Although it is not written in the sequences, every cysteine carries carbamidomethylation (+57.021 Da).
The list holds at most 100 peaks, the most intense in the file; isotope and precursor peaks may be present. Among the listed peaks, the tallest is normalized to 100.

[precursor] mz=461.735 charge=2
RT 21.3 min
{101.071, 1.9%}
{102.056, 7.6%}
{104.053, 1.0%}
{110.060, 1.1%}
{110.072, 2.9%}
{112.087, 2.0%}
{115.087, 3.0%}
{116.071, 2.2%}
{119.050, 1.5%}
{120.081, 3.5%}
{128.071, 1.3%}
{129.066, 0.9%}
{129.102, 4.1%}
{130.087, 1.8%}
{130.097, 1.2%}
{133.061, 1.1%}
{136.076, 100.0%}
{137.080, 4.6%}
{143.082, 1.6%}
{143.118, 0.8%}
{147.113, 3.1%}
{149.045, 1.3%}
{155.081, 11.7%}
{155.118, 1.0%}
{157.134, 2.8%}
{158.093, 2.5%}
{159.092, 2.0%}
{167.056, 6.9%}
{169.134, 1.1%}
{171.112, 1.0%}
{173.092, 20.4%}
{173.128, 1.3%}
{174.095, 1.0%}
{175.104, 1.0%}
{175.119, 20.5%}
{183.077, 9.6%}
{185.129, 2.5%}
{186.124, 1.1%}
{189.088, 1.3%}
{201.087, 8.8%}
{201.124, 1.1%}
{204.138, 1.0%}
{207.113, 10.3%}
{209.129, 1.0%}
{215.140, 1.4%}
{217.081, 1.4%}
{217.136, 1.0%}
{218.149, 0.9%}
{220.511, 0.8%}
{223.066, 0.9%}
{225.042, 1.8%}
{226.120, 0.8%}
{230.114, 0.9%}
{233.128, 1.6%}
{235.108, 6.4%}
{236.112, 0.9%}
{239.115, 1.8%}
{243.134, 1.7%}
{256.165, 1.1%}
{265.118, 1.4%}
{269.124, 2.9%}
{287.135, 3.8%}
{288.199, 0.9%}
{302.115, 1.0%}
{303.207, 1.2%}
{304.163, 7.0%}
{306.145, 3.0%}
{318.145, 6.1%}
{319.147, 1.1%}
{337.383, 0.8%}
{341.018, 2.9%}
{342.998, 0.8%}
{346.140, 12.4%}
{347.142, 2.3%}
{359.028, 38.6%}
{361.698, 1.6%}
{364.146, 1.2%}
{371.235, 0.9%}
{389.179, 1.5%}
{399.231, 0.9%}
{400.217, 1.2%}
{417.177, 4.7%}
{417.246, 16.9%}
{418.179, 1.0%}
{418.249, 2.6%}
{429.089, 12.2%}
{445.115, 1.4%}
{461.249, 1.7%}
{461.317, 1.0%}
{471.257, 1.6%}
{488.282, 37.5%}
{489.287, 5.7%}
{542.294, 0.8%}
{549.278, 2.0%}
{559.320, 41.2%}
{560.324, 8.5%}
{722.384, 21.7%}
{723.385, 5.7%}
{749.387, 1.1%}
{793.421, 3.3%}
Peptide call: EAYAALER (very strong)
Modifications: none
Chemical formula: C40H63N11O14
Matched intensity: 72%
Bonds covered: 7 of 7
Precursor neutral mass: 921.455 Da
Ions assigned: 175.12 is y1; 304.16 is y2; 417.25 is y3; 488.28 is y4; 559.32 is y5; 722.38 is y6; 361.70 is y6^2+; 793.42 is y7; 201.09 is b2; 364.15 is b3; 158.09 is y1-NH3; 287.14 is y2-NH3; 399.23 is y3-H2O; 400.22 is y3-NH3; 471.26 is y4-NH3; 542.29 is y5-NH3; 183.08 is b2-H2O; 346.14 is b3-H2O; 417.18 is b4-H2O; 102.06 is a1; 173.09 is a2; 115.09 is int(AA-CO); 143.08 is int(AA); 157.13 is int(AL-CO); 185.13 is int(AL); 207.11 is int(AY-CO); 215.14 is int(LE-CO); 235.11 is int(AY); 243.13 is int(LE); 256.17 is int(AAL); 306.15 is int(AYA); 112.09 is imm. R-NH3; 136.08 is imm. Y; 137.08 is imm. Y 13C; 174.10 is a2 13C; 236.11 is int(AY) 13C; 347.14 is b3-H2O 13C; 418.18 is b4-H2O 13C; 418.25 is y3 13C; 489.29 is y4 13C; 560.32 is y5 13C; 723.39 is y6 13C

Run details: Proteins were proteolysed with trypsin. Spectra from Q Exactive HF, fragmentation method HCD.